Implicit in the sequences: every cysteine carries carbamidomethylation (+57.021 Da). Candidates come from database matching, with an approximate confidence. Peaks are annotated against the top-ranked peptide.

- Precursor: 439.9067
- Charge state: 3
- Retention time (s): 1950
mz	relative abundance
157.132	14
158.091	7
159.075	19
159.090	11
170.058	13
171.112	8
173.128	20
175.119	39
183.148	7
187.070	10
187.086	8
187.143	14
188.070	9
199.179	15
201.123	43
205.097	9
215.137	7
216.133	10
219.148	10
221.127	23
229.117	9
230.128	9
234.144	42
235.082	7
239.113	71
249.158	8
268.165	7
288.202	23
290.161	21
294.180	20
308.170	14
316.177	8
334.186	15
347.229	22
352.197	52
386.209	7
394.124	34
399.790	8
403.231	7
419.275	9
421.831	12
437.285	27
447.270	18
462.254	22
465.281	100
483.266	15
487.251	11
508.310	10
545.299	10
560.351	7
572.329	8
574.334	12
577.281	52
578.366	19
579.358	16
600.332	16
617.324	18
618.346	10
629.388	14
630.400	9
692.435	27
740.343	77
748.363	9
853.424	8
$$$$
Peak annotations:
173.128 → internal-LS-CO
187.143 → internal-TL-CO
201.123 → internal-LS
215.137 → internal-TL
216.133 → y2-H2O+
229.117 → internal-DL
234.144 → y2+
239.113 → b2+
334.186 → b3-H2O+
347.229 → y3+
352.197 → b3+
394.124 → internal-YDD
437.285 → a4+
447.270 → b4-H2O+
462.254 → y4+
465.281 → b4+
560.351 → b5-H2O+
577.281 → y5+
578.366 → b5+
740.343 → y6+
853.424 → y7+
Proposed peptide: HTLIIYDDLSK (secure, 99%)
PTMs: none
Error: +0.5 ppm
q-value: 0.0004
Residues the ladder does not order: H1-T2, S10-K11

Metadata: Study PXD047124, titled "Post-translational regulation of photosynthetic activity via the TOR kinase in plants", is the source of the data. Sample source (organism): Nicotiana benthamiana. Sample conditions: material: leaf; treatment: biotin labelling; time: 30 min; extract: streptavidin enrichment of biotinylated proteins. The proteins were cleaved with trypsin. Instrument = Q Exactive; fragmentation = HCD.